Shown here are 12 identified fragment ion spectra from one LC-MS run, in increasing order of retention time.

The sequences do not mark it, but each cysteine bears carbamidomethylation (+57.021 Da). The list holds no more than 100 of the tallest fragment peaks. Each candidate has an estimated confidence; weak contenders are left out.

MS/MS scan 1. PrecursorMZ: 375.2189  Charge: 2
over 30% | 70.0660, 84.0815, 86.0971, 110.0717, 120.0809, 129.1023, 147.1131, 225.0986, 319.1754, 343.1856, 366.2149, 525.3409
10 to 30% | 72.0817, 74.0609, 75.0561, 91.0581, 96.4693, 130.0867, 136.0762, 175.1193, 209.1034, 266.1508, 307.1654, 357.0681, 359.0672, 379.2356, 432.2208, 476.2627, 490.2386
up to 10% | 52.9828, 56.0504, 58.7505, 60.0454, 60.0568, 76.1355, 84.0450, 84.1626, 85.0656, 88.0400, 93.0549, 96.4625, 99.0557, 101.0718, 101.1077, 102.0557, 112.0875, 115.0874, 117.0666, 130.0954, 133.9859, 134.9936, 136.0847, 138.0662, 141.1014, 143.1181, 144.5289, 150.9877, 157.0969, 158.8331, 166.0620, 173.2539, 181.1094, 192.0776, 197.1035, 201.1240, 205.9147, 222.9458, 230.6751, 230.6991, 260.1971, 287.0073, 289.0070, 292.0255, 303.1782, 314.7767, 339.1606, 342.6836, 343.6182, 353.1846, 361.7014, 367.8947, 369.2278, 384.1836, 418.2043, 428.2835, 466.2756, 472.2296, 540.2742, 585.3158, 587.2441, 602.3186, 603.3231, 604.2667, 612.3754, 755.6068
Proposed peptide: HSPPAIK
Certainty: 0.95
Assigned peaks: {"147.11": "y1", "260.20": "y2", "428.28": "y4", "525.34": "y5", "612.38": "y6", "225.10": "b2", "490.24": "b5", "603.32": "b6", "129.10": "y1-H2O", "130.09": "y1-NH3", "472.23": "b5-H2O", "585.32": "b6-H2O", "197.10": "a2", "366.21": "p-H2O++", "266.15": "PPA internal", "353.18": "SPPA internal", "379.24": "PPAI internal", "60.05": "imm S", "70.07": "imm P", "84.08": "imm K-NH3", "86.10": "imm L/I", "101.11": "imm K", "110.07": "imm H"}

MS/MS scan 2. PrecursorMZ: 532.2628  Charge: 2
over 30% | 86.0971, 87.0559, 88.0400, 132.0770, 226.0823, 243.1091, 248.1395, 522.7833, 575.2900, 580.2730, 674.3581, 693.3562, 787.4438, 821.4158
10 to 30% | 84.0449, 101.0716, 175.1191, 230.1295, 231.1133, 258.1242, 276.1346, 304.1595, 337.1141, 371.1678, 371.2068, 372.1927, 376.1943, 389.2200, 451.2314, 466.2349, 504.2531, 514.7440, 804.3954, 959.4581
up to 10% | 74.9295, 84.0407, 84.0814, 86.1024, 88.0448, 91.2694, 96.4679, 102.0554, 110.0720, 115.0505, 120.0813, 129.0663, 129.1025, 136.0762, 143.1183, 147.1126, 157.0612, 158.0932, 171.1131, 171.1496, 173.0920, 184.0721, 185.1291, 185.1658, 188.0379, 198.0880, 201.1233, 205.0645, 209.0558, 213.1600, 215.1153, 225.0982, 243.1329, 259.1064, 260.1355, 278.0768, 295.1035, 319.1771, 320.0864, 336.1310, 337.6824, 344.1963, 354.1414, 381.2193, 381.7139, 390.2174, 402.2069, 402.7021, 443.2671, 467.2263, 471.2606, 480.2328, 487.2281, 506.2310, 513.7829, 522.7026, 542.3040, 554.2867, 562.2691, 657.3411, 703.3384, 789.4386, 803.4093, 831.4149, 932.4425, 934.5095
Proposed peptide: NQQIEFER
Certainty: 0.99
Assigned peaks: {"175.12": "y1", "304.16": "y2", "451.23": "y3", "580.27": "y4", "693.36": "y5", "821.42": "y6", "243.11": "b2", "371.17": "b3", "158.09": "y1-NH3", "803.41": "y6-H2O", "804.40": "y6-NH3", "402.21": "y6-H2O++", "402.70": "y6-NH3++", "932.44": "y7-NH3", "225.10": "b2-H2O", "226.08": "b2-NH3", "354.14": "b3-NH3", "467.23": "b4-NH3", "87.06": "a1", "215.12": "a2", "84.04": "imm E-H2O", "86.10": "imm L/I", "101.07": "imm Q", "102.06": "imm E", "120.08": "imm F"}
Likely also present: QFIVAQGGSR (2+, m/z 531.79): b2 276.13, y4 376.19, b3 389.22, y5 504.25, y6 575.29, y7 674.36, y8 787.44, y9 934.51

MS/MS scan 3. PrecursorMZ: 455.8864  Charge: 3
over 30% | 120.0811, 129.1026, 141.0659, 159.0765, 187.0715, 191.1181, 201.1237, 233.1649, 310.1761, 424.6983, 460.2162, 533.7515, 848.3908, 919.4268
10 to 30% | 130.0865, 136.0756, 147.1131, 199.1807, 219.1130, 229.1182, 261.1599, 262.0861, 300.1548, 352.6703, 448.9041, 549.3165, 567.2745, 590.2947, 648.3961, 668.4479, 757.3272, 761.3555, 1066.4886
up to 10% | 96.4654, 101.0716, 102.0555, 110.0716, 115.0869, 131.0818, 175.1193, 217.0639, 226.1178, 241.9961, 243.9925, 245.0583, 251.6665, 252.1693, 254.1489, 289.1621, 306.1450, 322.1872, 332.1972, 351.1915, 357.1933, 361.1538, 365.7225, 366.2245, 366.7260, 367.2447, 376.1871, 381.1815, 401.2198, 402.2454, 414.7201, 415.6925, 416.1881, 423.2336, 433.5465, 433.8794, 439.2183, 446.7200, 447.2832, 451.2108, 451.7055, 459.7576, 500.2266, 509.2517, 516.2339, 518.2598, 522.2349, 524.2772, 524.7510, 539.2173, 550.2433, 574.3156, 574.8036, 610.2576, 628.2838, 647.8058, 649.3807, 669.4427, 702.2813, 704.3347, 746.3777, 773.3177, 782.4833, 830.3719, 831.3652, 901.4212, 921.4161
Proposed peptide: ADIFASGHQEYK
Certainty: 0.99
Assigned peaks: {"147.11": "y1", "310.18": "y2", "439.22": "y3", "567.27": "y4", "704.33": "y5", "352.67": "y5++", "761.36": "y6", "381.18": "y6++", "848.39": "y7", "424.70": "y7++", "919.43": "y8", "460.22": "y8++", "1066.49": "y9", "533.75": "y9++", "590.29": "y10++", "647.81": "y11++", "187.07": "b2", "300.15": "b3", "518.26": "b5", "129.10": "y1-H2O", "130.09": "y1-NH3", "830.37": "y7-H2O", "831.37": "y7-NH3", "415.69": "y7-H2O++", "416.19": "y7-NH3++", "901.42": "y8-H2O", "451.21": "y8-H2O++", "451.71": "y8-NH3++", "159.08": "a2", "191.12": "FA-CO internal", "201.12": "DI-CO internal", "219.11": "FA internal", "229.12": "DI internal", "233.16": "IF-CO internal", "261.16": "IF internal", "306.15": "FAS internal", "332.20": "IFA internal", "376.19": "DIF internal", "101.07": "imm Q", "102.06": "imm E", "110.07": "imm H", "120.08": "imm F", "136.08": "imm Y"}

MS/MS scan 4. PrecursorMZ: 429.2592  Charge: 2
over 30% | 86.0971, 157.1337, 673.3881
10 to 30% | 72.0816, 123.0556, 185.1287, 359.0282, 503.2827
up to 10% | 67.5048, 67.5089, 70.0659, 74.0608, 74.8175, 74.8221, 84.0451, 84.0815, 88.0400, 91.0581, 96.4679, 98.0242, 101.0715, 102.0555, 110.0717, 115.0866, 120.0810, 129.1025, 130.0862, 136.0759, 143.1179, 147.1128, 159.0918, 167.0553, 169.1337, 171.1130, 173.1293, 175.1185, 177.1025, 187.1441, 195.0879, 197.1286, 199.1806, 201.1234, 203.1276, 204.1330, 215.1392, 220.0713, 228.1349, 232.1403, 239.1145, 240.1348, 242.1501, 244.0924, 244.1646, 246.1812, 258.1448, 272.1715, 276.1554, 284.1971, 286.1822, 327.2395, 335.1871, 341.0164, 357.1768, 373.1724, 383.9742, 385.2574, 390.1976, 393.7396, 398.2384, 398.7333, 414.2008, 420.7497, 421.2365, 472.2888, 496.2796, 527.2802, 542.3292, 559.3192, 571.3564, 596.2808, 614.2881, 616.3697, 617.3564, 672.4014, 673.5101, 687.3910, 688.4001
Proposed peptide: AIGIINEK
Certainty: 0.99
Assigned peaks: {"147.11": "y1", "276.16": "y2", "390.20": "y3", "503.28": "y4", "616.37": "y5", "673.39": "y6", "393.74": "y7++", "185.13": "b2", "242.15": "b3", "129.10": "y1-H2O", "130.09": "y1-NH3", "258.14": "y2-H2O", "373.17": "y3-NH3", "157.13": "a2", "420.75": "p-NH3++", "143.12": "IG-CO internal", "171.11": "IG internal", "228.13": "IN internal", "244.09": "NE internal", "284.20": "IGI internal", "357.18": "INE internal", "398.24": "GIIN internal", "84.05": "imm E-H2O", "84.08": "imm K-NH3", "86.10": "imm L/I", "102.06": "imm E"}

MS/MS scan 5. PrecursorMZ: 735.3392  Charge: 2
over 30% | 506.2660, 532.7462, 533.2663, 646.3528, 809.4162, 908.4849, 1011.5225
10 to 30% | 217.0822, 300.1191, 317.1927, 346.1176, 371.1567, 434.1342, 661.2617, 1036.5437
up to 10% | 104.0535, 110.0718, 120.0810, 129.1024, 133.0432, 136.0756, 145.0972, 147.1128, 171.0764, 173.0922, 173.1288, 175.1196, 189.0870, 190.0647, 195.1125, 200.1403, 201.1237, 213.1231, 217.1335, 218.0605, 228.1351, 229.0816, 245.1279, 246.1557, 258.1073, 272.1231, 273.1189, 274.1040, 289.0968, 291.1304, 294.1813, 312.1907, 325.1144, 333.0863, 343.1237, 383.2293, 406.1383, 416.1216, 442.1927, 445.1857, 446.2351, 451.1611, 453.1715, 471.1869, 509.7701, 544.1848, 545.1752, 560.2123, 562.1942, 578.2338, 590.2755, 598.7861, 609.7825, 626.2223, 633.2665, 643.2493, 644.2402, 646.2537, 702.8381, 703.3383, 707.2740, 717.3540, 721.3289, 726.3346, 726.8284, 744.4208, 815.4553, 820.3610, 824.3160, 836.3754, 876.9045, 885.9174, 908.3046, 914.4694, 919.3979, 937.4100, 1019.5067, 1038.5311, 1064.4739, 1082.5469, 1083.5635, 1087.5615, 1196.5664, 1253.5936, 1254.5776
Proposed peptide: TDGCQVYLSEAAR
Certainty: 0.99
Assigned peaks: {"175.12": "y1", "246.16": "y2", "317.19": "y3", "446.24": "y4", "533.27": "y5", "646.35": "y6", "809.42": "y7", "908.48": "y8", "1036.54": "y9", "1196.57": "y10", "598.79": "y10++", "1253.59": "y11", "217.08": "b2", "274.10": "b3", "434.13": "b4", "562.19": "b5", "661.26": "b6", "937.41": "b8", "1019.51": "y9-NH3", "509.77": "y9-H2O++", "590.28": "y10-NH3++", "416.12": "b4-H2O", "544.18": "b5-H2O", "643.25": "b6-H2O", "644.24": "b6-NH3", "919.40": "b8-H2O", "189.09": "a2", "406.14": "a4", "633.27": "a6", "726.33": "p-H2O++", "726.83": "p-NH3++", "173.13": "LS-CO internal", "190.06": "GC-CO internal", "200.14": "QV-CO internal", "201.12": "LS internal", "218.06": "GC internal", "228.14": "QV internal", "272.12": "EAA internal", "289.10": "CQ internal", "333.09": "DGC internal", "346.12": "GCQ internal", "445.19": "GCQV internal", "133.04": "imm C(cam)", "136.08": "imm Y"}

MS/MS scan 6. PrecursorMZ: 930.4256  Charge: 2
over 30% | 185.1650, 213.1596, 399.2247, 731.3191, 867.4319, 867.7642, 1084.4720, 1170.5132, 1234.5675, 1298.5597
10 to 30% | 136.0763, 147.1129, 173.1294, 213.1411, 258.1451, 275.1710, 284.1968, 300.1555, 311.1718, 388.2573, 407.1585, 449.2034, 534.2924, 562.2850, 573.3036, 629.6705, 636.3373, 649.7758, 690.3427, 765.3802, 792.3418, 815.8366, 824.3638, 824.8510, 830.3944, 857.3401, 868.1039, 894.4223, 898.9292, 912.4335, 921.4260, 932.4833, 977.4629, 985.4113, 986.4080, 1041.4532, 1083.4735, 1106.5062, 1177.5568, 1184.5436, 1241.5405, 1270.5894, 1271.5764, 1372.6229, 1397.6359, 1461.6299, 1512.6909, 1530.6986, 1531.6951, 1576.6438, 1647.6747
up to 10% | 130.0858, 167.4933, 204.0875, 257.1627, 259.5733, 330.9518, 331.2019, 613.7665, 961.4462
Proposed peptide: VLADYGAEM[+15.9949]EETM[+15.9949]IQK
Certainty: 0.99
Assigned peaks: {"147.11": "y1", "275.17": "y2", "388.26": "y3", "636.34": "y5", "765.38": "y6", "894.42": "y7", "1041.45": "y8", "1170.51": "y9", "1241.54": "y10", "1298.56": "y11", "649.78": "y11++", "1461.63": "y12", "731.32": "y12++", "1576.64": "y13", "1647.67": "y14", "824.36": "y14++", "213.16": "b2", "284.20": "b3", "399.22": "b4", "562.29": "b5", "690.34": "b7", "130.09": "y1-NH3", "257.16": "y2-H2O", "258.15": "y2-NH3", "977.46": "y8-CH4SO", "1106.51": "y9-CH4SO", "1234.57": "y11-CH4SO", "815.84": "y14-NH3++", "185.17": "a2", "534.29": "a5", "921.43": "p-H2O++", "300.16": "LAD internal", "407.16": "ADYG internal", "136.08": "imm Y"}

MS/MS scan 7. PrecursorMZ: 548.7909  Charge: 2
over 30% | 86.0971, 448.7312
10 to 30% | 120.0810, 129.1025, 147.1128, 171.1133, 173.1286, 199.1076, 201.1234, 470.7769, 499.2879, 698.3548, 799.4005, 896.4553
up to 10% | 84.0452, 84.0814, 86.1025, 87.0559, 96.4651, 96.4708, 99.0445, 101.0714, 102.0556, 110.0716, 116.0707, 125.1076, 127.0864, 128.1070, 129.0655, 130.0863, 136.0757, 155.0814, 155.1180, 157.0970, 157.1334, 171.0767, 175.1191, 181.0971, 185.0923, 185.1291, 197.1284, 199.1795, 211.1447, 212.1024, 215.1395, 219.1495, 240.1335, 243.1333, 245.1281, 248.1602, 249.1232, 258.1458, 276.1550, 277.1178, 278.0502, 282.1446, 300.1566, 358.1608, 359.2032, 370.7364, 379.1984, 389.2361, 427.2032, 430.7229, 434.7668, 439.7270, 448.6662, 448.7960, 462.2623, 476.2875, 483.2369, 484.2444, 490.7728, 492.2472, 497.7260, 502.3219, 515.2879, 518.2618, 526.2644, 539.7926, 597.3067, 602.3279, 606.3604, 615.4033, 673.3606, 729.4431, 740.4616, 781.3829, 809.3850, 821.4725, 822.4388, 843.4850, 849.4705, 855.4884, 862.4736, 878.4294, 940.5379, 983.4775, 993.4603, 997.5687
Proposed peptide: LSPTTAFMTK
Certainty: 0.99
Assigned peaks: {"147.11": "y1", "248.16": "y2", "379.20": "y3", "526.26": "y4", "597.31": "y5", "698.35": "y6", "799.40": "y7", "896.46": "y8", "448.73": "y8++", "983.48": "y9", "492.25": "y9++", "201.12": "b2", "129.10": "y1-H2O", "130.09": "y1-NH3", "439.73": "y8-H2O++", "483.24": "y9-H2O++", "173.13": "a2", "157.10": "SP-CO internal", "171.11": "PT-CO internal", "181.10": "PT-H2O internal", "185.09": "SP internal", "199.11": "PT internal", "282.14": "PTT-H2O internal", "300.16": "PTT internal", "518.26": "PTTAF internal", "84.08": "imm K-NH3", "86.10": "imm L/I", "120.08": "imm F"}

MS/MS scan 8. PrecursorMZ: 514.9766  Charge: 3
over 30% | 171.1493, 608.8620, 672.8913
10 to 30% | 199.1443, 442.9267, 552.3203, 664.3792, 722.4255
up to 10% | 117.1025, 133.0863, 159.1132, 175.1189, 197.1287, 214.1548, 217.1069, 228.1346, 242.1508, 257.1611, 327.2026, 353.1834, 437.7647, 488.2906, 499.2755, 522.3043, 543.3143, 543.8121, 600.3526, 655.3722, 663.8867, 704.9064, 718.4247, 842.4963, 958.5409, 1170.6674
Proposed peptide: VVQLQTRPVTFVR
Certainty: 0.99
Assigned peaks: {"175.12": "y1", "522.30": "y4", "718.42": "y6", "437.76": "y7++", "488.29": "y8++", "552.32": "y9++", "608.86": "y10++", "672.89": "y11++", "722.43": "y12++", "199.14": "b2", "327.20": "b3", "257.16": "y2-NH3", "958.54": "y8-NH3", "543.31": "y9-H2O++", "543.81": "y9-NH3++", "600.35": "y10-NH3++", "663.89": "y11-H2O++", "664.38": "y11-NH3++", "171.15": "a2", "197.13": "PV internal", "214.15": "QL-CO internal", "228.13": "VQ internal", "242.15": "QL internal"}

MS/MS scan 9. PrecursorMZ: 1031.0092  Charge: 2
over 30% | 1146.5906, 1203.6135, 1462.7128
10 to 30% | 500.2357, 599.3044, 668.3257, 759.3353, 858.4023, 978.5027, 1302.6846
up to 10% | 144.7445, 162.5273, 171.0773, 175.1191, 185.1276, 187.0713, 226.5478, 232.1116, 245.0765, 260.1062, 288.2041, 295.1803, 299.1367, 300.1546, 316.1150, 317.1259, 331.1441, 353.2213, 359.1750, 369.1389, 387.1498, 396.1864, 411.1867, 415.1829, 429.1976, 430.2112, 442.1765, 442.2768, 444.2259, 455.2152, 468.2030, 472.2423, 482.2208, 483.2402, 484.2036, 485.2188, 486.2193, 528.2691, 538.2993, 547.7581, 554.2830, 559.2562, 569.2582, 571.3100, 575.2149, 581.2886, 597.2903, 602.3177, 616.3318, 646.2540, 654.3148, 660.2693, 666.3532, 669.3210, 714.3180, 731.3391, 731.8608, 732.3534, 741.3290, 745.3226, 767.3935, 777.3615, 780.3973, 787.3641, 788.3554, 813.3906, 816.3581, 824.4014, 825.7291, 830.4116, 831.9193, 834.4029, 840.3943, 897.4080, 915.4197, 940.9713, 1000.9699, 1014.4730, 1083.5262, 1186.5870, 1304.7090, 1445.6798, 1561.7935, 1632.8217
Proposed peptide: LADEAVCVGPAPTNQSYLR
Certainty: 0.99
Assigned peaks: {"175.12": "y1", "288.20": "y2", "538.30": "y4", "666.35": "y5", "780.40": "y6", "978.50": "y8", "1146.59": "y10", "1203.61": "y11", "602.32": "y11++", "1302.68": "y12", "1462.71": "y13", "731.86": "y13++", "1561.79": "y14", "1632.82": "y15", "185.13": "b2", "300.15": "b3", "429.20": "b4", "500.24": "b5", "599.30": "b6", "759.34": "b7", "858.40": "b8", "915.42": "b9", "1083.53": "b11", "1186.59": "y11-NH3", "1445.68": "y13-NH3", "411.19": "b4-H2O", "482.22": "b5-H2O", "581.29": "b6-H2O", "741.33": "b7-H2O", "840.39": "b8-H2O", "897.41": "b9-H2O", "472.24": "a5", "571.31": "a6", "731.34": "a7", "830.41": "a8", "187.07": "AD internal", "232.11": "VC-CO internal", "245.08": "DE internal", "260.11": "VC internal", "316.12": "ADE internal", "317.13": "CVG internal", "331.14": "AVC internal", "359.18": "VCV internal", "387.15": "ADEA internal", "415.18": "DEAV internal", "430.21": "AVCV internal"}

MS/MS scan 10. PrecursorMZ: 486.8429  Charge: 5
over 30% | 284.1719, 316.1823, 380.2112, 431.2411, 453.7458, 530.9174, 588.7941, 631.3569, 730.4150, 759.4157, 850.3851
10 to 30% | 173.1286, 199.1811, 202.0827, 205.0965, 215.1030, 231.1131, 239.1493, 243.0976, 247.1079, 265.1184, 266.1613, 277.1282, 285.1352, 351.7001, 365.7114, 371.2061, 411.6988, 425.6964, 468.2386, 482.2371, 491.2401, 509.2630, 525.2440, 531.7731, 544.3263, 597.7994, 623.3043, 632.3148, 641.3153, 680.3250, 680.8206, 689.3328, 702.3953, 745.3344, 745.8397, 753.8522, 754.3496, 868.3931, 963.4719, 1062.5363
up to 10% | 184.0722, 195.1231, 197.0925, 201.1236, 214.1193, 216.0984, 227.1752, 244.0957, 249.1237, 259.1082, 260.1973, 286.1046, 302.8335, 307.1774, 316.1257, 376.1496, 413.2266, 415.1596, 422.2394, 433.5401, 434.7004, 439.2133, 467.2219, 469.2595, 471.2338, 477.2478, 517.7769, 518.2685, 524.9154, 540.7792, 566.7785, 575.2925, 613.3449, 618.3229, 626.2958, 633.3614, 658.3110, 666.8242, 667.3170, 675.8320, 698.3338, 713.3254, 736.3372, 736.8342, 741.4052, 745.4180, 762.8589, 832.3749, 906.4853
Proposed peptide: EYTLHSHIVNSNEFGASLFHK
Certainty: 0.99
Assigned peaks: {"284.17": "y2", "431.24": "y3", "544.33": "y4", "631.36": "y5", "316.18": "y5++", "702.40": "y6", "351.70": "y6++", "759.42": "y7", "380.21": "y7++", "906.49": "y8", "453.75": "y8++", "302.83": "y8+++", "518.27": "y9++", "575.29": "y10++", "675.83": "y12++", "868.39": "b7", "434.70": "b7++", "491.24": "b8++", "540.78": "b9++", "597.80": "b10++", "641.32": "b11++", "698.33": "b12++", "762.86": "b13++", "667.32": "b18+++", "266.16": "y2-H2O", "613.34": "y5-H2O", "307.18": "y5-H2O++", "741.41": "y7-H2O", "371.21": "y7-H2O++", "509.26": "y9-H2O++", "566.78": "y10-NH3++", "666.82": "y12-H2O++", "376.15": "b3-H2O", "626.30": "b5-H2O", "713.33": "b6-H2O", "850.39": "b7-H2O", "425.70": "b7-H2O++", "963.47": "b8-H2O", "482.24": "b8-H2O++", "1062.54": "b9-H2O", "531.77": "b9-H2O++", "588.79": "b10-H2O++", "632.31": "b11-H2O++", "689.33": "b12-H2O++", "753.85": "b13-H2O++", "754.35": "b13-NH3++", "265.12": "a2", "173.13": "SL-CO internal", "184.07": "NS-H2O internal", "201.12": "SL internal", "202.08": "NS internal", "205.10": "FG internal", "214.12": "VN internal", "216.10": "GAS internal", "285.14": "FH internal", "316.13": "NSN internal"}

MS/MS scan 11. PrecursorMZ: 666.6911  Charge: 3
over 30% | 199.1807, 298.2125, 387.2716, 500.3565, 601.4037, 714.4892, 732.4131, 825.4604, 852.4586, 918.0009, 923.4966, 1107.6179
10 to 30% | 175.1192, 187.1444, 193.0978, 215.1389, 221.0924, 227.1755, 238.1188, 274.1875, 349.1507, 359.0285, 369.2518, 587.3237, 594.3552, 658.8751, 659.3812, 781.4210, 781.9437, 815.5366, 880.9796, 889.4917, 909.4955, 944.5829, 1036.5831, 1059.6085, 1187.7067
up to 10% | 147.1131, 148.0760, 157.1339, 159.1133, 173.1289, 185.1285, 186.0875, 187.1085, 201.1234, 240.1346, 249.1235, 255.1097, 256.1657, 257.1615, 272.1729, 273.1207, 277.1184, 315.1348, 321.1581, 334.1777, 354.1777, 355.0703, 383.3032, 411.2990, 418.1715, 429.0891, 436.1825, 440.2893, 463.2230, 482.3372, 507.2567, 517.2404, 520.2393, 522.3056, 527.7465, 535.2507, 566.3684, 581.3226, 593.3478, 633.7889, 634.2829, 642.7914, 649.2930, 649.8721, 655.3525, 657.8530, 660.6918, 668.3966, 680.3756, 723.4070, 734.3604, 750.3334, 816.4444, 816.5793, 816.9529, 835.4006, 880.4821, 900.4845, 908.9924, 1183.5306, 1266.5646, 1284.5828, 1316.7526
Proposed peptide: YGQSVFEKDETLTLIVR
Certainty: 0.99
Assigned peaks: {"175.12": "y1", "274.19": "y2", "387.27": "y3", "500.36": "y4", "601.40": "y5", "714.49": "y6", "815.54": "y7", "944.58": "y8", "1059.61": "y9", "1187.71": "y10", "594.36": "y10++", "1316.75": "y11", "658.88": "y11++", "732.41": "y12++", "781.94": "y13++", "825.46": "y14++", "889.49": "y15++", "918.00": "y16++", "221.09": "b2", "349.15": "b3", "436.18": "b4", "535.25": "b5", "527.75": "b9++", "1183.53": "b10", "1284.58": "b11", "642.79": "b11++", "257.16": "y2-NH3", "649.87": "y11-H2O++", "723.41": "y12-H2O++", "816.95": "y14-NH3++", "880.48": "y15-H2O++", "880.98": "y15-NH3++", "908.99": "y16-H2O++", "909.50": "y16-NH3++", "418.17": "b4-H2O", "517.24": "b5-H2O", "1266.56": "b11-H2O", "633.79": "b11-H2O++", "634.28": "b11-NH3++", "193.10": "a2", "321.16": "a3", "507.26": "a5", "660.69": "p-H2O+++", "159.11": "SV-CO internal", "186.09": "GQ internal", "187.11": "SV internal", "187.14": "TL-CO internal", "199.18": "LI-CO internal", "215.14": "TL internal", "227.18": "LI internal", "249.12": "FE-CO internal", "255.11": "GQS-H2O internal", "273.12": "GQS internal", "277.12": "FE internal", "334.18": "SVF internal", "463.22": "SVFE internal", "520.24": "FEKD internal", "659.38": "y11++ isotope"}

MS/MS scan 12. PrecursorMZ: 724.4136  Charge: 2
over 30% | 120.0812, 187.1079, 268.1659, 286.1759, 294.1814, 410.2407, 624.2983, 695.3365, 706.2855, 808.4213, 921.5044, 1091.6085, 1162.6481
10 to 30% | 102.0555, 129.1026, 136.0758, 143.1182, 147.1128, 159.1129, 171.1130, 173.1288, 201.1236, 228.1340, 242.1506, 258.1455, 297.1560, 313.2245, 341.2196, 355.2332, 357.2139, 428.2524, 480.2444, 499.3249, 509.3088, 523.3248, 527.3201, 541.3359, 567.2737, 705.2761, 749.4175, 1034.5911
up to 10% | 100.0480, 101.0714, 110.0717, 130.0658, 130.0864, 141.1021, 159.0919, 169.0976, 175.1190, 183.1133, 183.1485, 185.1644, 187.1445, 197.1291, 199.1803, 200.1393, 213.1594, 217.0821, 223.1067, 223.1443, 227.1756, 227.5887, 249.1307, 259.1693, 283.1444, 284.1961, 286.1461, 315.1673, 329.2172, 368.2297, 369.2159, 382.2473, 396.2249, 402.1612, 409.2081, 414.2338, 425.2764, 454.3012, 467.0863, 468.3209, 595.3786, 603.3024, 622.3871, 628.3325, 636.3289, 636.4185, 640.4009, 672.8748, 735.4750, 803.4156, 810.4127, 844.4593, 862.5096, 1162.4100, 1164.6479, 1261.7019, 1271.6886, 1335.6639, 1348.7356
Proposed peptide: VSVAGLILAGSADFK
Certainty: 0.99
Assigned peaks: {"147.11": "y1", "294.18": "y2", "409.21": "y3", "480.24": "y4", "567.27": "y5", "624.30": "y6", "695.34": "y7", "808.42": "y8", "921.50": "y9", "1034.59": "y10", "1091.61": "y11", "1162.65": "y12", "1348.74": "y14", "187.11": "b2", "286.18": "b3", "357.21": "b4", "414.23": "b5", "527.32": "b6", "640.40": "b7", "129.10": "y1-H2O", "130.09": "y1-NH3", "169.10": "b2-H2O", "268.17": "b3-H2O", "396.22": "b5-H2O", "509.31": "b6-H2O", "622.39": "b7-H2O", "735.48": "b8-H2O", "159.11": "a2", "329.22": "a4", "499.32": "a6", "143.12": "VA-CO internal", "171.11": "VA internal", "199.18": "LI-CO internal", "227.18": "LI internal", "228.13": "VAG internal", "242.15": "AGL internal", "258.15": "SVA internal", "284.20": "GLI internal", "315.17": "SVAG internal", "341.22": "VAGL internal", "355.23": "AGLI internal", "120.08": "imm F"}

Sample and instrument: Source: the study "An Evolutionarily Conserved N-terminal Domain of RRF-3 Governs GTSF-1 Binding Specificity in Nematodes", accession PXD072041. The study covers Caenorhabditis briggsae and Pristionchus pacificus. Sample details: material: whole animals (gravid adults); genotype: wild type; treatment: IgG control (rabbit IgG); time: adult; extract: immunoprecipitation. Protease: trypsin. MS2 spectra: HCD, acquired on Q Exactive Plus.